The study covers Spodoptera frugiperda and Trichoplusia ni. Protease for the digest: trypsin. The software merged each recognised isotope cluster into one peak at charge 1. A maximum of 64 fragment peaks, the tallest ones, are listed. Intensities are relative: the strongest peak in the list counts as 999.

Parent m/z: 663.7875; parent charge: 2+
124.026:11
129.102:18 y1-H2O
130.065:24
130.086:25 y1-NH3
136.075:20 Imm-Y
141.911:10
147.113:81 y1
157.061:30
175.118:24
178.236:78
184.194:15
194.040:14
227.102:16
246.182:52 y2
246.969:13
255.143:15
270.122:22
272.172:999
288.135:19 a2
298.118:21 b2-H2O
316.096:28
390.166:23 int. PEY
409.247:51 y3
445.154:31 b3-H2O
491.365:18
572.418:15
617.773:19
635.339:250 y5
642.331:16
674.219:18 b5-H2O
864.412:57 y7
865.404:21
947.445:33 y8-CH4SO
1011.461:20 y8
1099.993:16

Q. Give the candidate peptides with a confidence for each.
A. EWM[Oxidation]NDPEYVK, 0.99

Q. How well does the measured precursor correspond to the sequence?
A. A theoretical m/z of 663.7872 puts the error at +0.5 ppm.

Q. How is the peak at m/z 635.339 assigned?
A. At m/z 635.339: y5, corresponding to the last 5 residues (PEYVK), charge 1+.

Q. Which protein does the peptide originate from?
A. Stress-induced-phosphoprotein 1 (LOC113497453, A0A7E5VWU5, Trichoplusia ni), residues 141 to 150.